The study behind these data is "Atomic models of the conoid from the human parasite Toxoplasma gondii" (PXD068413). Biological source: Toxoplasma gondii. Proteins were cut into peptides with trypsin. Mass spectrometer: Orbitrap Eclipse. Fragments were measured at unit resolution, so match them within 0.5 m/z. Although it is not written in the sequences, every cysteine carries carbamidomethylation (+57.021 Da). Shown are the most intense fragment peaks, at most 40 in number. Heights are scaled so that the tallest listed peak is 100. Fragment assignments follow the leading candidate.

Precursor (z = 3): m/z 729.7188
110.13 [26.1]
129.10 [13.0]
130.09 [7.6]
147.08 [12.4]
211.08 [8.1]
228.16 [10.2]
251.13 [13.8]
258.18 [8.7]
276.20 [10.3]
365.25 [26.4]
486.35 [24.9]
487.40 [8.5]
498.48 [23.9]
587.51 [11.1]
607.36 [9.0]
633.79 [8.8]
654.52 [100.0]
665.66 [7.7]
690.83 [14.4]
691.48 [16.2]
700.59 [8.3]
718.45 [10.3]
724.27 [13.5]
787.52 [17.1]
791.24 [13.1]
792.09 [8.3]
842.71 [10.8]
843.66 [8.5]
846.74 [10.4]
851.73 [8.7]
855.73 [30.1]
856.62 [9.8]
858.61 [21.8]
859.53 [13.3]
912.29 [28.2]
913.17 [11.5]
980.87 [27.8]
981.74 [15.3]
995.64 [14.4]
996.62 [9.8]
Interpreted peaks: 855.73: y16(2+), 912.29: y17(2+), 980.87: y18(2+), 365.25: b3, 110.13: H immonium, 486.35: y4, 858.61: y8, 787.52: y7, 995.64: y9, 690.83: y13(2+) or y19-H2O(3+), 859.53: y8 M+1, 791.24: y15(2+), 147.08: y1, 587.51: y5, 842.71: b16-H2O(2+), 276.20: y2, 228.16: b2, 996.62: y9 M+1, 607.36: b5, 633.79: y12(2+), 258.18: y2-H2O, 851.73: b16(2+), 487.40: y4 M+1, 700.59: y6, 211.08: b2-NH3, 665.66: b12(2+)
Candidates, best first:
  VQHLEAENASLHASLTPLEK (confidence 99%)
Modifications: none
Chemical formula: C95H155N27O32
Monoisotopic mass: 2186.1331 Da
Mass error: +0.7 ppm
Matched intensity: 60%
Bonds covered: 13 of 19
Protein match: Uncharacterized protein (TGME49_258090, S8GBZ2)
Observed mass: 2186.135 Da